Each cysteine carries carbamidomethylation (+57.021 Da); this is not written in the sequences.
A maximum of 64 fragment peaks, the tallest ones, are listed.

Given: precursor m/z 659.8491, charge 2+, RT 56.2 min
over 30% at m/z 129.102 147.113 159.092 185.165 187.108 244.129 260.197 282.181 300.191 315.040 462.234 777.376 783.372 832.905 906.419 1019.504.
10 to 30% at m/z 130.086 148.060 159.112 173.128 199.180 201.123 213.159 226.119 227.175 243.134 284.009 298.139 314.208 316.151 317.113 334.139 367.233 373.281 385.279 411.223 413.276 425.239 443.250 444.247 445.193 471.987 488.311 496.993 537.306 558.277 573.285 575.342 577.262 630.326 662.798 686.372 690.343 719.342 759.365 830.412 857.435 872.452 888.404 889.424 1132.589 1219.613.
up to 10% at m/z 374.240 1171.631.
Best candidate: VSILESLDKWE - very high, 99%
Mods: none | Chemical formula: C60H95N13O20 | Protein match: cAMP-dependent protein kinase type I-alpha regulatory subunit (PRKAR1A, P10644) | Location: 253-263 | Protein's organism: Homo sapiens | Order taken from the database: none
Marked peaks: [(148.060, "y1"), (159.092, "Imm-W"), (159.112, "a2"), (173.128, "internal SI-CO"), (187.108, "b2"), (199.180, "internal IL-CO"), (201.123, "internal SI"), (227.175, "internal IL"), (243.134, "internal LE"), (244.129, "internal DK"), (282.181, "b3-H2O"), (298.139, "internal SLD-H2O"), (300.191, "b3"), (314.208, "internal SIL"), (316.151, "internal SLD"), (334.139, "y2"), (385.279, "a4"), (413.276, "b4"), (443.250, "internal SILE"), (444.247, "internal SLDK"), (445.193, "internal ESLD"), (462.234, "y3"), (577.262, "y4"), (690.343, "y5"), (759.365, "y6-H2O"), (777.376, "y6"), (888.404, "y7-H2O"), (906.419, "y7"), (1019.504, "y8"), (1132.589, "y9"), (1171.631, "b10"), (1219.613, "y10")]

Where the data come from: The biological material was derived from Homo sapiens. Fragmentation type: HCD.